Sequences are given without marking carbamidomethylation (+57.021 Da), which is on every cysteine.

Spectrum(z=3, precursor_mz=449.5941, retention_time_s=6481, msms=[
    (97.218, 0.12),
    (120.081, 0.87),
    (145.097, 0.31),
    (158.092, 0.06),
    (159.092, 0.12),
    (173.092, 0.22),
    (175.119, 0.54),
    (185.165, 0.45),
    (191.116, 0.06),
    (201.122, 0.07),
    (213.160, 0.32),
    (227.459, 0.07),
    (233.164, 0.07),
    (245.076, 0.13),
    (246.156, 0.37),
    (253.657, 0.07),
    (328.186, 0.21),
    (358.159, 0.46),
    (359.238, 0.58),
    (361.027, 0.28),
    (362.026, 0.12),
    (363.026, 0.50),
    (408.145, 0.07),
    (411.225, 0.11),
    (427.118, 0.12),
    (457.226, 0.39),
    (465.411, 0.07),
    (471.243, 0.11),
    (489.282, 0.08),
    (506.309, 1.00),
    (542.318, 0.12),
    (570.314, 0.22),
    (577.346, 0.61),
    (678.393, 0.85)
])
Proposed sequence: VLEDLVTAFLAR
Assignment confidence: 0.99
PTMs: none
Theoretical neutral mass: 1345.7606 Da
Cleavages seen: 9 of 11
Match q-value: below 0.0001
Organism: Myxococcus xanthus
Residues the ladder does not order: V1-L2, E3-D4
Interpreted peaks:
ion	m/z
imm. F	120.081
internal TA-28	145.097
y1-17	158.092
internal TA	173.092
y1	175.119
a2	185.165
internal VT	201.122
b2	213.160
internal ED	245.076
y2	246.156
y4^2+	253.657
internal DLV	328.186
internal LED	358.159
y3	359.238
b4	457.226
internal LEDL	471.243
y4-17	489.282
y4	506.309
a5	542.318
b5	570.314
y5	577.346
y6	678.393

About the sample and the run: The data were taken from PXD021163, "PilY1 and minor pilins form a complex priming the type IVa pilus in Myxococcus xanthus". The sample is from Myxococcus xanthus DK 1622. Recorded for this sample: strain: DK1622 derivative. Digestion was done with trypsin. Instrument for these spectra: Q Exactive.